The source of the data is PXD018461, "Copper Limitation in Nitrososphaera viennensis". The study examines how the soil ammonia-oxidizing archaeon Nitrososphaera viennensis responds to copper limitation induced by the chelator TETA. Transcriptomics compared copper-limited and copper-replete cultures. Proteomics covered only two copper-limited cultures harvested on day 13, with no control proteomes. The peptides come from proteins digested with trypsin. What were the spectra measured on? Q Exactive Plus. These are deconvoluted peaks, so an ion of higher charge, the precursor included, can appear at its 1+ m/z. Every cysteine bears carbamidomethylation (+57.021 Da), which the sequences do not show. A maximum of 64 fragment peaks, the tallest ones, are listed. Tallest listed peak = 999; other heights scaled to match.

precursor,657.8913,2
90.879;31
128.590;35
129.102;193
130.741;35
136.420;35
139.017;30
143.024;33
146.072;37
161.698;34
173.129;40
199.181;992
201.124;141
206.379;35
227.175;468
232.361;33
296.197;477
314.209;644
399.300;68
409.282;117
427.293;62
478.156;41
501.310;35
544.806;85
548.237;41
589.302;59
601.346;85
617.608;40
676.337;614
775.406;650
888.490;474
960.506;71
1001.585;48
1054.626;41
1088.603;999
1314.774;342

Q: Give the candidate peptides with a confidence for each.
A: IISLLVSGRDNK
Assignment confidence: very high, 99%
Other possibilities: nothing close

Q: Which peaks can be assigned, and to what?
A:
- 589.302: y5+
- 676.337: y6+
- 775.406: y7+
- 888.490: y8+
- 1088.603: y10+
- 544.806: y10++
- 601.346: y11++
- 227.175: b2+
- 314.209: b3+
- 427.293: b4+
- 1054.626: b10+
- 129.102: y1-H2O+
- 296.197: b3-H2O+
- 409.282: b4-H2O+
- 199.181: a2+
- 1314.774: precursor+
- 173.129: IS-CO internal
- 201.124: IS internal